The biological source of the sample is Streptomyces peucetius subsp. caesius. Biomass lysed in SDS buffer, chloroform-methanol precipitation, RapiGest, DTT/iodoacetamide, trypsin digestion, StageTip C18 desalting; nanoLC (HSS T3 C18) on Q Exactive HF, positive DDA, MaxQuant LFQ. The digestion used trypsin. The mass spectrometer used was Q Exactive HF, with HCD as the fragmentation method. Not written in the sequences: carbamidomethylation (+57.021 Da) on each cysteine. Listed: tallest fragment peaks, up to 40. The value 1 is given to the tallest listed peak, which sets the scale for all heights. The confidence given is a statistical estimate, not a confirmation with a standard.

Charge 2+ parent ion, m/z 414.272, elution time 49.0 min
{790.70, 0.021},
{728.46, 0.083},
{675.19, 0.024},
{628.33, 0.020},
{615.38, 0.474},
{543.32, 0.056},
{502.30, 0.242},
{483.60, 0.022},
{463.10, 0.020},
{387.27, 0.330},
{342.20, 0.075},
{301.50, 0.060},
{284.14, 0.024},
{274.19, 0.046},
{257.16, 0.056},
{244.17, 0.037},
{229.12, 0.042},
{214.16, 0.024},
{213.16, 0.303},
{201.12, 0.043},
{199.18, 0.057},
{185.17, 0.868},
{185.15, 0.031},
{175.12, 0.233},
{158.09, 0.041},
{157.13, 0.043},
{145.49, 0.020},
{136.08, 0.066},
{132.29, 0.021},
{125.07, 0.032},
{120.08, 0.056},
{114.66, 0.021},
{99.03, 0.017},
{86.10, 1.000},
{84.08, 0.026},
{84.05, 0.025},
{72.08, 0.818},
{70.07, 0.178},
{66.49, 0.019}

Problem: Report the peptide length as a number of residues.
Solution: 7 residues long.

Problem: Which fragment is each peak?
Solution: y1 at 175.12 | y2 at 274.19 | y3 at 387.27 | y4 at 502.30 | y5 at 615.38 | y6 at 728.46 | b2 at 213.16 | y1-NH3 at 158.09 | y2-NH3 at 257.16 | a2 at 185.17 | LD-CO internal at 201.12 | LD internal at 229.12 | LLD internal at 342.20 | imm V at 72.08 | imm L/I at 86.10

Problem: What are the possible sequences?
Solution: VLLDLVR
Estimated probability: 0.98
Runners-up: none close